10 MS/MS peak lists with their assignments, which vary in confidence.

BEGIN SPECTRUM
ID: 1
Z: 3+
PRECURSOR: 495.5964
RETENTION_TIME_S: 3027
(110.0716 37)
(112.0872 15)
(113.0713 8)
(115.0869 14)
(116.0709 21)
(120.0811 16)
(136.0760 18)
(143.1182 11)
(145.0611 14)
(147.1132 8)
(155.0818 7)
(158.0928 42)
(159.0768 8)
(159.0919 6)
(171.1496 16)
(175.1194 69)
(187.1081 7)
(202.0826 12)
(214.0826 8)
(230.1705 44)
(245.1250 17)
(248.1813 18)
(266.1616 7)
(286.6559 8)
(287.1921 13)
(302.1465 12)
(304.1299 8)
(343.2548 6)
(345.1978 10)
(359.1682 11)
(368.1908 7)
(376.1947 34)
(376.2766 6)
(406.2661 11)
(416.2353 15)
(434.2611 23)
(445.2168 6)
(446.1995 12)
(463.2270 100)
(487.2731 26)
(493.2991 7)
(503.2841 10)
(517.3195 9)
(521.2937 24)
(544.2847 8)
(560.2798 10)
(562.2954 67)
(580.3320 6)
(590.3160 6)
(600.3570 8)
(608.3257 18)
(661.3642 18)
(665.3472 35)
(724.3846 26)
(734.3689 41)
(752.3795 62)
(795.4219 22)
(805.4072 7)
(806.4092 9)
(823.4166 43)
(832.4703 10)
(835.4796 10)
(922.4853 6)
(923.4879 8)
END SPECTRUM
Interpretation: not identified

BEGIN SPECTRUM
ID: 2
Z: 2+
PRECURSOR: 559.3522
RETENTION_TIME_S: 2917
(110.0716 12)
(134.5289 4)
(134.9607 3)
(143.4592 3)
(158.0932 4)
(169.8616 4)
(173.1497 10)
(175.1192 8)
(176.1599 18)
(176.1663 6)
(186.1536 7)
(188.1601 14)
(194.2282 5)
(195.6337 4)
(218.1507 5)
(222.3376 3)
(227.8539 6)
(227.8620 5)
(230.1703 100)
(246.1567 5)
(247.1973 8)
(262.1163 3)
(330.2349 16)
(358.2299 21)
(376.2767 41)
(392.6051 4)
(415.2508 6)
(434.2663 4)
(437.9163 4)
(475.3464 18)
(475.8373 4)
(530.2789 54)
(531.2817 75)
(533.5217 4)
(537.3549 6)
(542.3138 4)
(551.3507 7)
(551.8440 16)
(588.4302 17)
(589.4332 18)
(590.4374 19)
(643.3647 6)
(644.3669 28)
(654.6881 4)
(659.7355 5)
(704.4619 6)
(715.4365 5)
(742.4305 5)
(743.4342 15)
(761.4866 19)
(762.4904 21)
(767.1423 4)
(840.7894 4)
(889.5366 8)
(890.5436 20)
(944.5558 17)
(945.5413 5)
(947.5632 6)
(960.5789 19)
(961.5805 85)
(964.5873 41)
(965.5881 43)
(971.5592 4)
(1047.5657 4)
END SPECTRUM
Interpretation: [Acetyl]-MSRIIVK[TMT6plex] (unlikely, 30%)
Matched peaks:
- intact tag, 230.17
- y1, 376.28
- y2, 475.35
- b4, 530.28
- y3, 588.43
- b5, 643.36
- b6, 742.43

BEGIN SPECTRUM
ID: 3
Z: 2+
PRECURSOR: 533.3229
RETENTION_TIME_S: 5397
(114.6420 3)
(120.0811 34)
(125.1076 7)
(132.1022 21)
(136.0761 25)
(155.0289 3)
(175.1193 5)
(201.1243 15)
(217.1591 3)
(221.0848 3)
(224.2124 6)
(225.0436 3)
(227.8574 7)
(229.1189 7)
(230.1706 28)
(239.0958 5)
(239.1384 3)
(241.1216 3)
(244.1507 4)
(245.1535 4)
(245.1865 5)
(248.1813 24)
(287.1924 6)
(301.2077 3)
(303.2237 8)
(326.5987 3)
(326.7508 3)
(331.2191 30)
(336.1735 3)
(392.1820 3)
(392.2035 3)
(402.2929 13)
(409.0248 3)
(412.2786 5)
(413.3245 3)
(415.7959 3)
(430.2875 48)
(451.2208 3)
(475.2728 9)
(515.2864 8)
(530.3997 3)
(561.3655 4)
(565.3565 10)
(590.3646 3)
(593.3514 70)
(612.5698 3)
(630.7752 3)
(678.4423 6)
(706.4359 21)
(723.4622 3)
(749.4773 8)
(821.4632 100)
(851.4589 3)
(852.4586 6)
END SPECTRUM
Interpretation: [TMT6plex]-TVYLDII (likely, 80%)
Matched peaks:
- y1, 132.10
- Imm-Y, 136.08
- internal-LD-CO, 201.12
- internal-LD, 229.12
- intact tag, 230.17
- y2, 245.19
- a1, 303.22
- b1, 331.22
- internal-YLD, 392.18
- a2, 402.29
- b2-H2O, 412.28
- b2, 430.29
- a3, 565.36
- b3, 593.35
- a4, 678.44
- b4, 706.44
- b5, 821.46

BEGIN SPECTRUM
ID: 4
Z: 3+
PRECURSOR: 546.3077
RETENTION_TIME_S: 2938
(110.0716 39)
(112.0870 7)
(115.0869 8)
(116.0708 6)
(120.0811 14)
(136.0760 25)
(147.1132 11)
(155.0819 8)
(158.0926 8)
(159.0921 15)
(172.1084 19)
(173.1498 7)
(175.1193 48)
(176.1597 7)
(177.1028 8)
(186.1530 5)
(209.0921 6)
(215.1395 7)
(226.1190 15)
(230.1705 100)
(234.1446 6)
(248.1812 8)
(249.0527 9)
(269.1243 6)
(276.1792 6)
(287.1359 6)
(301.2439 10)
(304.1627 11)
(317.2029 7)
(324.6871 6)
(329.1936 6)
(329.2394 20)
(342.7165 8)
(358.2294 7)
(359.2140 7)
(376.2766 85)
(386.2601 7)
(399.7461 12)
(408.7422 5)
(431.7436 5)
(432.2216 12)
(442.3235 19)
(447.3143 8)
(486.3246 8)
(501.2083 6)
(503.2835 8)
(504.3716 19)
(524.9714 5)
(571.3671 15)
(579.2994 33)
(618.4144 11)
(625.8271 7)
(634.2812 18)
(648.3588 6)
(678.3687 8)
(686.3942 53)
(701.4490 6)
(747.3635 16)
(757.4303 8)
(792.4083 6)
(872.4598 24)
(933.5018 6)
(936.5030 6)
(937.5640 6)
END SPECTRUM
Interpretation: no reliable match

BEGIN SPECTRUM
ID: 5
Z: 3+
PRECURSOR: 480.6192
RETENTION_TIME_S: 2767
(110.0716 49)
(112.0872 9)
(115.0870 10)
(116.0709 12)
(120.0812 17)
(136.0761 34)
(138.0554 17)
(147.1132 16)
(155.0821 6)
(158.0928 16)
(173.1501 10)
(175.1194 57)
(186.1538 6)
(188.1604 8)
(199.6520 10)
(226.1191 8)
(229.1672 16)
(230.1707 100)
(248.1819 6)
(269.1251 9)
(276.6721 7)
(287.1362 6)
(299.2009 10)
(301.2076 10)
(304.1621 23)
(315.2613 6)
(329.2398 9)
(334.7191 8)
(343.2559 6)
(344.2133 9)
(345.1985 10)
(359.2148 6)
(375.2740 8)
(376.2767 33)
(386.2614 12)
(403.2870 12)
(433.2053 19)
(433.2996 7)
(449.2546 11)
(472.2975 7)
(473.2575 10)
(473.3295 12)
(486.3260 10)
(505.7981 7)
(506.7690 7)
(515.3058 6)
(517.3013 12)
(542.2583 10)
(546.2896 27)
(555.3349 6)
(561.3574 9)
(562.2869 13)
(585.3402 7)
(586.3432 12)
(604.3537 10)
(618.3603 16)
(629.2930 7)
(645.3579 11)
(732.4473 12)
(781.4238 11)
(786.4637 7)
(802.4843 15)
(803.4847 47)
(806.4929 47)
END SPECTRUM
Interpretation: none found

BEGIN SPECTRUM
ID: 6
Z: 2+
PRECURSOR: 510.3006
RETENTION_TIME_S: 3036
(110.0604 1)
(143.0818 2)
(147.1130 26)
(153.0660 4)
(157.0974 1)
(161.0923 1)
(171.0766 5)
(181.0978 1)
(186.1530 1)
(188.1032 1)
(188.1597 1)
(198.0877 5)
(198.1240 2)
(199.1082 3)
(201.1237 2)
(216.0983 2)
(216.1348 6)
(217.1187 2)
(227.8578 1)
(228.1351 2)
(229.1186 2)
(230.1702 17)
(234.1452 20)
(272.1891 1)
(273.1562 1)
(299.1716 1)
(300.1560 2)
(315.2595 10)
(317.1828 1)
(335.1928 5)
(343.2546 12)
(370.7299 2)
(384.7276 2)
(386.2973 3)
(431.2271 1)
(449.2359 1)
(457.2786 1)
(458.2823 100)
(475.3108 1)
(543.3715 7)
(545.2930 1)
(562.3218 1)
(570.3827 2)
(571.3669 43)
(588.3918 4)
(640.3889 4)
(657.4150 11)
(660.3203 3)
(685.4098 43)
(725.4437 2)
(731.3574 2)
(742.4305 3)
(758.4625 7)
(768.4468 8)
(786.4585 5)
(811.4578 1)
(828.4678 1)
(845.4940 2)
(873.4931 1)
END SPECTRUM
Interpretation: unassigned

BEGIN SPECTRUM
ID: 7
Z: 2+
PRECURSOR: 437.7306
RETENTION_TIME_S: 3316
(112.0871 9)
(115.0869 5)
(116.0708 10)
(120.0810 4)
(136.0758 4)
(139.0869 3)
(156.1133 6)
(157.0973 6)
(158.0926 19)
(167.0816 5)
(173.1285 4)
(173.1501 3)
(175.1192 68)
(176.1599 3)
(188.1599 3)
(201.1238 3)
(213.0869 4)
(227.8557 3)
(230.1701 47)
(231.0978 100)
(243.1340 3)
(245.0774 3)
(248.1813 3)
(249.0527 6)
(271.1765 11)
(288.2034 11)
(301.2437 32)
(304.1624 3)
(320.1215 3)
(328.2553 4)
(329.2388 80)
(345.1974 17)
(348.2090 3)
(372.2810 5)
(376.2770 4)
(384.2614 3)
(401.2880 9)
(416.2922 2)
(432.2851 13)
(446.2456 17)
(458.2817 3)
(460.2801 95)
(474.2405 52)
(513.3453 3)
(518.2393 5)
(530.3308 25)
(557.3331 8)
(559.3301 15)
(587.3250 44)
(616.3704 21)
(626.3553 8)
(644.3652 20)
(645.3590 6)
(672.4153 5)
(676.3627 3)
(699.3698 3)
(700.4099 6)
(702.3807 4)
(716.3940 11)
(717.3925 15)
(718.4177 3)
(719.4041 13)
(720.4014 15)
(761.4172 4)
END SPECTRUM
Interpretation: unknown

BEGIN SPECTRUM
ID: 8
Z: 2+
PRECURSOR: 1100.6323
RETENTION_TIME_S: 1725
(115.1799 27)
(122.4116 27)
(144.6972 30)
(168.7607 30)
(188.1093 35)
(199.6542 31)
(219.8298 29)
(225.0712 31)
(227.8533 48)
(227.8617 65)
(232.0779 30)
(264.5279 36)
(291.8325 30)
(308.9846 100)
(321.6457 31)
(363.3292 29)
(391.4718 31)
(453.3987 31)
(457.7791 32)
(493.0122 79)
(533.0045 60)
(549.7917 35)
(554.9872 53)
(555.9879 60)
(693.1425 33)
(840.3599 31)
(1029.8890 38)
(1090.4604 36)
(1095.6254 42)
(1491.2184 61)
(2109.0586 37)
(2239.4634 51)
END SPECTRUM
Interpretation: no peptide assigned

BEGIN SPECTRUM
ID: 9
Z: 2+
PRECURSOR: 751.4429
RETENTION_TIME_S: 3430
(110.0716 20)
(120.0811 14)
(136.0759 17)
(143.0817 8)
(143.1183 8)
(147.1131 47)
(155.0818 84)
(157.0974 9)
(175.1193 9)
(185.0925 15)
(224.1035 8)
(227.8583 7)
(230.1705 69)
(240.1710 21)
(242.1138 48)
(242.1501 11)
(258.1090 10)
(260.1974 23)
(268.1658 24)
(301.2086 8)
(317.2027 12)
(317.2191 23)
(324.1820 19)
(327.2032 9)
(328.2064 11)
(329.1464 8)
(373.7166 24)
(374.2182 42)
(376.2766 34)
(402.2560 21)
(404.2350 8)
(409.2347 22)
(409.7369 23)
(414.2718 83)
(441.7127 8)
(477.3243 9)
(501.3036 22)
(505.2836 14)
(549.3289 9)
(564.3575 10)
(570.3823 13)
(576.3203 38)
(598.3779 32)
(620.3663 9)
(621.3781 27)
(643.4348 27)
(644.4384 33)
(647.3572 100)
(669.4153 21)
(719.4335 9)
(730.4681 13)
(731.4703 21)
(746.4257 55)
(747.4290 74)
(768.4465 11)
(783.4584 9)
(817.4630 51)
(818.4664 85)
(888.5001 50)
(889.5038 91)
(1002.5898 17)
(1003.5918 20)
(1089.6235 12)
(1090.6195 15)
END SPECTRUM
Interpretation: not identified

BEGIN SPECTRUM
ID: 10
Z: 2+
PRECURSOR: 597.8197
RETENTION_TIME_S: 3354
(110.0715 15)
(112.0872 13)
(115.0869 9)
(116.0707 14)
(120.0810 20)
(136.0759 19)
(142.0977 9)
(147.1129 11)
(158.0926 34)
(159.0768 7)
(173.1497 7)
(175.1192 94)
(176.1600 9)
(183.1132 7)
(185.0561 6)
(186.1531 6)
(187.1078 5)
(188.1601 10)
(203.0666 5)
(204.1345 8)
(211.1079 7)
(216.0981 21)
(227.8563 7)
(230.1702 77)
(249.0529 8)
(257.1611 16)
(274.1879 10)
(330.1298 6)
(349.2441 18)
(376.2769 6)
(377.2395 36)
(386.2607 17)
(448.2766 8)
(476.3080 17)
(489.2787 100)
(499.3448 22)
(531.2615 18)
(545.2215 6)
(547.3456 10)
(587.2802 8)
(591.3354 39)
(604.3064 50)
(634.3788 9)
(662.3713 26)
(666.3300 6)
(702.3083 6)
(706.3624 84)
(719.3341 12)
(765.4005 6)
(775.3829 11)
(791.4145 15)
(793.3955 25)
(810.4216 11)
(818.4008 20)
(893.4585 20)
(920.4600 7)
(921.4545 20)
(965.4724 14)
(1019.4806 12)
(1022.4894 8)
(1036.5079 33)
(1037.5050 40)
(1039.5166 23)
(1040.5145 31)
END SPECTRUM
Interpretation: [TMT6plex]-FVDDSQVR (probable, 95%)
Taxon: Drosophila melanogaster
Matched peaks:
- Imm-R-NH3, 112.09
- Imm-F, 120.08
- y1-NH3, 158.09
- y1, 175.12
- internal-DS-H2O, 185.06
- internal-DS, 203.07
- internal-SQ, 216.10
- intact tag, 230.17
- y2-NH3, 257.16
- y2, 274.19
- internal-VDD, 330.13
- a1, 349.24
- b1, 377.24
- b2, 476.31
- y4, 489.28
- y5-NH3, 587.28
- b3, 591.34
- y5, 604.31
- y6-NH3, 702.31
- b4, 706.36
- y6, 719.33
- a5, 765.40
- b5-H2O, 775.38
- b5, 793.40
- y7, 818.40
- a6, 893.46
- b6, 921.45

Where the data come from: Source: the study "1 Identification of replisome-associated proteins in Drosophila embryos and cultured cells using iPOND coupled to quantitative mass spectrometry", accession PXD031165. Sample from Drosophila melanogaster. Recorded for this sample: extract: iPOND streptavidin pull-down of EdU-labelled nascent chromatin; multiplexed conditions: EdU pulse and thymidine chase replicates. Protease used: trypsin. Fragmentation technique: HCD.